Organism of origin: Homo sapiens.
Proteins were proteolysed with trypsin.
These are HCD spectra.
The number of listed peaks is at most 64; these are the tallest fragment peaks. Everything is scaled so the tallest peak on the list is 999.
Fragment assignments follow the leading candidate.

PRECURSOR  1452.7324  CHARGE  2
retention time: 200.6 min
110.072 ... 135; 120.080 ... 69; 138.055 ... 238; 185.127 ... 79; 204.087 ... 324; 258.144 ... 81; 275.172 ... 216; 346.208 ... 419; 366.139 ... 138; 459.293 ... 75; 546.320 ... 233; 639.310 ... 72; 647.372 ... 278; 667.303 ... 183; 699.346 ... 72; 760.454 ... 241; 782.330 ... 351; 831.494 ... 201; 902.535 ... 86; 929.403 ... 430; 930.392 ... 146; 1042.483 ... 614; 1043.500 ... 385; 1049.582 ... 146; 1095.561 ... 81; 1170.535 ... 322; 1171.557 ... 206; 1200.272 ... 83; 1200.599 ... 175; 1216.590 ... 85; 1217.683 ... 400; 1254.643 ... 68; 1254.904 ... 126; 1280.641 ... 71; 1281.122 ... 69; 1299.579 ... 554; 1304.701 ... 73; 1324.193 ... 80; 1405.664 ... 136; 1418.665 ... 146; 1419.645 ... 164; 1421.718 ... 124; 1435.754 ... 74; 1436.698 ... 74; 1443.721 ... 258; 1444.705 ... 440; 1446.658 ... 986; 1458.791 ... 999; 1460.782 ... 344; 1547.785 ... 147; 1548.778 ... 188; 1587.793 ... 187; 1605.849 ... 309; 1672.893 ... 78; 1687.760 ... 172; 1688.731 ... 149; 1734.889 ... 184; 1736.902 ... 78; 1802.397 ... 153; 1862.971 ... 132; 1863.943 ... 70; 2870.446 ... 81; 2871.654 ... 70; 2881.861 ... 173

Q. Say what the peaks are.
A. {"immonium H": 110.072, "immonium F": 120.080, "AL internal": 185.127, "y2-NH3": 258.144, "y2": 275.172, "y3": 346.208, "y4": 459.293, "y5": 546.320, "a6": 639.310, "y6": 647.372, "b6": 667.303, "y7": 760.454, "b7": 782.330, "y8": 831.494, "y9": 902.535, "b8": 929.403, "b9": 1042.483, "y10": 1049.582, "b10": 1170.535, "b22-NH3++": 1171.557, "y12": 1217.683, "y24++": 1281.122, "b11": 1299.579, "y13": 1304.701, "precursor-H2O++": 1443.721, "b12": 1446.658, "y15": 1458.791, "y16": 1605.849, "b15": 1687.760, "y17": 1734.889, "y18": 1862.971}

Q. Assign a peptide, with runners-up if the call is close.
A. TLEEGHDFIQEFPGSPAFAALTSIAQK - 99%

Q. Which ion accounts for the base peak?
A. The ion at m/z 1458.791 is y15, corresponding to the last 15 residues (PGSPAFAALTSIAQK), charge 1+.

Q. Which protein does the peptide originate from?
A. Cytosolic Fe-S cluster assembly factor NUBP2 (NUBP2, Q9Y5Y2), residues 235 to 261.